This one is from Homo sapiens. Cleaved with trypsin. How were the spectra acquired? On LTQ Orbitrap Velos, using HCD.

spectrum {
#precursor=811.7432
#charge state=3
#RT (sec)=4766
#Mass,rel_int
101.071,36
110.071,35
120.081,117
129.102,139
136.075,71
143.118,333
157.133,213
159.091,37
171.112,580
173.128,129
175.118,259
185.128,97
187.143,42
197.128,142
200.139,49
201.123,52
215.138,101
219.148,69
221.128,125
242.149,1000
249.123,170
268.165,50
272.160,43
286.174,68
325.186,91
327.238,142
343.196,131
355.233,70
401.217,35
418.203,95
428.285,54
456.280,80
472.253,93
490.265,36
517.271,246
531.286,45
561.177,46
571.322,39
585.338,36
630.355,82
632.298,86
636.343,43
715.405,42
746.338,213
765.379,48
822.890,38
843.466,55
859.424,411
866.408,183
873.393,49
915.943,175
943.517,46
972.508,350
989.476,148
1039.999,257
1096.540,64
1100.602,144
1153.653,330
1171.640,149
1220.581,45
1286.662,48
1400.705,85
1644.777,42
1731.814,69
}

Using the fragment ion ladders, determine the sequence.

The precursor ion (m/z 811.7432, charge 3+) has a neutral mass of 2432.208 Da.

From a start of water plus a proton (19.018), the y ions read from the C-terminal end:
y1 175.118: +156.100 = R
y3 418.203: +243.085 = perhaps D + Q, or E + N, or G + W (order unknown)
y4 517.271: +99.068 = V
y5 632.298: +115.027 = D
y6 746.338: +114.040 = N
y7 859.424: +113.086 = L/I
y8 972.508: +113.084 = L/I
y9 1100.602: +128.094 = K
y10 1171.640: +71.038 = A
y11 1286.662: +115.022 = D
y12 1400.705: +114.043 = N
y14 1644.777: +244.072 = perhaps D + E, or M(+15.99) + P (order unknown)
y15 1731.814: +87.037 = S
Spacing between the final y ion and MH+: 701.40 = a stretch that the mass alone does not identify

b ions in order from the N-terminus, measured from a proton (1.007):
b2 171.112: +170.105 = perhaps A + V, or G + L/I (order unknown)
b3 242.149: +71.037 = A
b4 355.233: +113.084 = L/I
b5 456.280: +101.047 = T

The complement of y 1731.814 lies 246.13 from b 456.280: perhaps F + V (order unknown)

Putting the steps together: [gap 170.105]ALT[gap 246.13]S[gap 244.072]NDAKLLNDV[gap 243.085]R. This is not a full sequence. L = Leu or Ile.

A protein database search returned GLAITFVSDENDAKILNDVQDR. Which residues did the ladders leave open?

170.105 Da is GL, whose residues add up to 170.106.
246.13 Da is FV, whose residues add up to 246.137.
244.072 Da is DE, whose residues add up to 244.070.
243.085 Da is QD, whose residues add up to 243.086.
Its calculated mass is 2432.218 Da, and the precursor gives 2432.208.

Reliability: 99%
Identified fragments: b3 242.149; b2 171.112; y7 859.424; y8 972.508; a2 143.118; y1 175.118; y18²⁺ 1039.999; y4 517.271; y6 746.338; y15²⁺ 866.408; y16²⁺ 915.943; internal TF 249.123; y10 1171.640; y17²⁺ 989.476; y9 1100.602; a4 327.238; internal IT-H2O 197.128; internal TF-CO 221.128; Imm-F 120.081; internal IT 215.138; y3 418.203; y5 632.298; y12 1400.705; b5 456.280; b4 355.233; y15 1731.814; internal AIT 286.174; y19²⁺ 1096.540; a5 428.285; internal AIT-H2O 268.165; internal AK 200.139; y13²⁺ 765.379; y11 1286.662; y14 1644.777; internal IT-CO 187.143; y14²⁺ 822.890; Imm-Q 101.071; b6-H2O 585.338
Probable second peptide in the scan: LAGTQPLEVLEAVQR (2+), giving b2 185.128; b4 343.196; y6 715.405; y8 943.517; y10 1153.653